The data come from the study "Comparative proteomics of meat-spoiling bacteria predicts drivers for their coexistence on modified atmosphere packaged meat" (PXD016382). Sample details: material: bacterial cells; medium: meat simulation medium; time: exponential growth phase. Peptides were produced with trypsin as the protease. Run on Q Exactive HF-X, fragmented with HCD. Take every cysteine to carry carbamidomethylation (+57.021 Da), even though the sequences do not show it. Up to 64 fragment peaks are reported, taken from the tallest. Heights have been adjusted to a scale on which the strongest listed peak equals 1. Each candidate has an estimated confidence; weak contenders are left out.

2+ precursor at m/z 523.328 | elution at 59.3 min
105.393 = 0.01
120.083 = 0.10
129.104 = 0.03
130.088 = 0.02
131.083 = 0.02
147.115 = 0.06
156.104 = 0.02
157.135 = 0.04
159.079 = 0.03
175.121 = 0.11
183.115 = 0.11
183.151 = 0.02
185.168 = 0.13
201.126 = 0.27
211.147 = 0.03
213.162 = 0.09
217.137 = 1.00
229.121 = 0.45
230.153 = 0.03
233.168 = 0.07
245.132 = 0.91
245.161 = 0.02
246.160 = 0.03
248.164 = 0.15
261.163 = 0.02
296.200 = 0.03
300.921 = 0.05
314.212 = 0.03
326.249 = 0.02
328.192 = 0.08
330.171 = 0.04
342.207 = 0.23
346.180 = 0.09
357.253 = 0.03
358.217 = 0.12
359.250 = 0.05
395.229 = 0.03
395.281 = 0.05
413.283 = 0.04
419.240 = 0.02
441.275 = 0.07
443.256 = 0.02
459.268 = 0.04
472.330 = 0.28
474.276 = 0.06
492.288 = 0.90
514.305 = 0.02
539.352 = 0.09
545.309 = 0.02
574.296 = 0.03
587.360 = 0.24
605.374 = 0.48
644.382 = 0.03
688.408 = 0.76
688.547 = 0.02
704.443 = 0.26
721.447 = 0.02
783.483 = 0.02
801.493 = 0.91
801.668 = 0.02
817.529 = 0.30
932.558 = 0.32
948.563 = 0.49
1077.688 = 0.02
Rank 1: IDLVLPFTK
Confidence: very likely, 90%
PTMs: none | Chemical formula: C51H84N10O13 | Calculated mass: 1044.6219 Da | Backbone bonds with an ion: 7 of 8 | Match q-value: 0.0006 | Protein's organism: Carnobacterium divergens | Precursor neutral mass: 1044.641 Da | Order not shown by the fragments: P6-F7
Peak assignments:
* 120.083 = F immonium
* 129.104 = y1-H2O+
* 130.088 = y1-NH3+
* 147.115 = y1+
* 201.126 = a2+
* 229.121 = b2+
* 230.153 = y2-H2O+
* 248.164 = y2+
* 314.212 = a3+
* 326.249 = internal LVL
* 328.192 = internal DLV
* 342.207 = b3+
* 346.180 = internal PFT
* 413.283 = a4+
* 441.275 = b4+
* 474.276 = y4-H2O+
* 492.288 = y4+
* 587.360 = y5-H2O+
* 605.374 = y5+
* 704.443 = y6+
* 817.529 = y7+
* 932.558 = y8+
Likely interfering peptide: PFITDILAR, charge 2, m/z 523.31; its peaks: y1+ 175.121, b2+ 245.132, y2+ 246.160, b3+ 358.217, b4+ 459.268, y4+ 472.330, b5+ 574.296, y6+ 688.408, y7+ 801.493, y8+ 948.563